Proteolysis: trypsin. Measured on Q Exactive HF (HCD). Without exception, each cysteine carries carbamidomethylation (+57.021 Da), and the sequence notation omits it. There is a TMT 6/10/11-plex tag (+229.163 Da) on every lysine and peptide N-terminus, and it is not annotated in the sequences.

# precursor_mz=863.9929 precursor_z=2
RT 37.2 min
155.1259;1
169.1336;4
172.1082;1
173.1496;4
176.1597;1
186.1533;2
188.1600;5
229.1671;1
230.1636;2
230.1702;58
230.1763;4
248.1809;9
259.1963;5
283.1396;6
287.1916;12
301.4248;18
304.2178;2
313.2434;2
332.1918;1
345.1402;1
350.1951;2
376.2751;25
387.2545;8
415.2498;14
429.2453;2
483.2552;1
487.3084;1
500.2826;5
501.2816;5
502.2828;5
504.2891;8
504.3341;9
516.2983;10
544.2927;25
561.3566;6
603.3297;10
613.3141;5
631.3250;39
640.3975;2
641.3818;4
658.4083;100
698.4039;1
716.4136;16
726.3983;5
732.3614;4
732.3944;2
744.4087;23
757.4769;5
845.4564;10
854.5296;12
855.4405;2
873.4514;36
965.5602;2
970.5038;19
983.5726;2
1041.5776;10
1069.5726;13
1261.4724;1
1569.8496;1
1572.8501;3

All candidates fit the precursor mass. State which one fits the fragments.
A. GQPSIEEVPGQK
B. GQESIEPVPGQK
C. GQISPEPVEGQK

Choice B, GQESIEPVPGQK. Matched b and y fragment ions: 9 for A, 15 for B and 5 for C.

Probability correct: 99%
Assignments:
- y1, 376.2751
- y2, 504.3341
- y3, 561.3566
- y4, 658.4083
- y5, 757.4769
- y6, 854.5296
- y7, 983.5726
- b1, 287.1916
- b2, 415.2498
- b3, 544.2927
- b4, 631.3250
- b5, 744.4087
- b6, 873.4514
- b7, 970.5038
- b8, 1069.5726
- y2-NH3, 487.3084
- y4-H2O, 640.3975
- y4-NH3, 641.3818
- y7-H2O, 965.5602
- b4-H2O, 613.3141
- b5-H2O, 726.3983
- b6-H2O, 855.4405
- a1, 259.1963
- a2, 387.2545
- a3, 516.2983
- a4, 603.3297
- a5, 716.4136
- a6, 845.4564
- a8, 1041.5776
- internal PGQ, 283.1396
- internal QES, 345.1402
- cleaved tag, 230.1702